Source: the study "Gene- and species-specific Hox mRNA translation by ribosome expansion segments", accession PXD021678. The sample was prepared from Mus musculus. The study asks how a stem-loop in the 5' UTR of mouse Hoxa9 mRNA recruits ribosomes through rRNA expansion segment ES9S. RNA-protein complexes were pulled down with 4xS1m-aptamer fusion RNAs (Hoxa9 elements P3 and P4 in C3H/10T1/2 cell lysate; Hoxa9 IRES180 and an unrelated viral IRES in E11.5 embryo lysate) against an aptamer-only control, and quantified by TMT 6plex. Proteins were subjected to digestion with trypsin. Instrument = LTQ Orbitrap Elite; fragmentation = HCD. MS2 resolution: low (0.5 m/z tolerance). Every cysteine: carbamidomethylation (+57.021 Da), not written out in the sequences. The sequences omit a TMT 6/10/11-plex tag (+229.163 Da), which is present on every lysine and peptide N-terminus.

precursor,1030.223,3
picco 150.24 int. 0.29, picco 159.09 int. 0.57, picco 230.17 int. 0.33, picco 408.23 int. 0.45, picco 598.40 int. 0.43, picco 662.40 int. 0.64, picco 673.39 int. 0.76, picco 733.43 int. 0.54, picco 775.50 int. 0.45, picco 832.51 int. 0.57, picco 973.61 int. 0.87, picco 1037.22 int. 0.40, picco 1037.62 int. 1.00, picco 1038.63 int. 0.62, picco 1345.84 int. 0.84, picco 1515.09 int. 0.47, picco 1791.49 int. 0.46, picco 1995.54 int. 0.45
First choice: M(+15.99)VVSIFDPPVNWLPPGYVVNQDK (very likely)
Formula: C139[13C]8H224N30[15N]2O38S
Cleavages seen: 6 of 22
Measured neutral mass: 3087.647 Da
Order not fixed by the main ion series: M1-S4, F6-D7, P8-L13, P14-V18, N20-K23
Explained peaks:
picco 150.24 int. 0.29 "unassigned", picco 159.09 int. 0.57 "imm(W)", picco 230.17 int. 0.33 "unassigned", picco 408.23 int. 0.45 "unassigned", picco 598.40 int. 0.43 "unassigned", picco 662.40 int. 0.64 "b4", picco 673.39 int. 0.76 "y10++", picco 733.43 int. 0.54 "y4", picco 775.50 int. 0.45 "b5", picco 832.51 int. 0.57 "y5", picco 973.61 int. 0.87 "unassigned", picco 1037.22 int. 0.40 "unassigned", picco 1037.62 int. 1.00 "b7", picco 1038.63 int. 0.62 "b7 iso1", picco 1345.84 int. 0.84 "y10", picco 1515.09 int. 0.47 "unassigned", picco 1791.49 int. 0.46 "unassigned", picco 1995.54 int. 0.45 "unassigned"